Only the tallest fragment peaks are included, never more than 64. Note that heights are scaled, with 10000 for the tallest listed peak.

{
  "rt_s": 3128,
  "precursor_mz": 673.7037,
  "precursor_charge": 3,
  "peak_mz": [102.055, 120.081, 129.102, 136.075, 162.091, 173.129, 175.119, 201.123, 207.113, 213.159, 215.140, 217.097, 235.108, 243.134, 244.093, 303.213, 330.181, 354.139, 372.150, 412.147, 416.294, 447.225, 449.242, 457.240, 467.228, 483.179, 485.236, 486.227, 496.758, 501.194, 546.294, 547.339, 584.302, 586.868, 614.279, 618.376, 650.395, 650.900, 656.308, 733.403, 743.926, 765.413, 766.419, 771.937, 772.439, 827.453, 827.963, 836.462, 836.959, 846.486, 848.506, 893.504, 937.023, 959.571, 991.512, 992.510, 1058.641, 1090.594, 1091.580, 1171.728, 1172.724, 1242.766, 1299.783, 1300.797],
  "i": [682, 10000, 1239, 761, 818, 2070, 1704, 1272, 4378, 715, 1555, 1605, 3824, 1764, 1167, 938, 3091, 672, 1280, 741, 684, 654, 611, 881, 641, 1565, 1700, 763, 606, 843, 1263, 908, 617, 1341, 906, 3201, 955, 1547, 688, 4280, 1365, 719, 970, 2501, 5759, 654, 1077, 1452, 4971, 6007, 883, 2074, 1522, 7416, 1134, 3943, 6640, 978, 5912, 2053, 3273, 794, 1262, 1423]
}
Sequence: FSLEGGEGAIVLLDAMIKR (prob. 99%)
Modified residues: none
Molecular formula: C90H151N23O27S
Theoretical neutral mass: 2018.0870 Da
Precursor mass error: +1.1 ppm
Bonds covered: 15 of 18
From protein: oxoglutarate dehydrogenase (succinyl-transferring) (Amuc_1693, B2UM67)
Residues: 210-228
Observed mass: 2018.089 Da
Order taken from the database: F1-S2, G5-E7
Peak identities: 175.12 is y1, 303.21 is y2, 416.29 is y3, 547.34 is y4, 618.38 is y5, 733.40 is y6, 846.49 is y7, 959.57 is y8, 1058.64 is y9, 1171.73 is y10, 1242.77 is y11, 1299.78 is y12, 650.40 is y12^2+, 771.94 is y15^2+, 836.46 is y16^2+, 235.11 is b2, 827.45 is y16-H2O^2+, 217.10 is b2-H2O, 330.18 is b3-H2O, 207.11 is a2, 173.13 is SL-CO internal, 201.12 is SL internal, 213.16 is IV internal, 215.14 is LE-CO internal, 243.13 is LE internal, 244.09 is EGG internal, 102.06 is E immonium, 120.08 is F immonium, 1300.80 is y12 M+1

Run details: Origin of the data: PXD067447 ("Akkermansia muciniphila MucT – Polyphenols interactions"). The sample was obtained from Akkermansia muciniphila ATCC BAA-835. Recorded for this sample: strain: MucT (ATCC BAA-835); material: cells; medium: basal medium; treatment: vehicle control; time: 12 h. Proteins were cut into peptides with trypsin. Spectra from Orbitrap Exploris 480, fragmentation method HCD.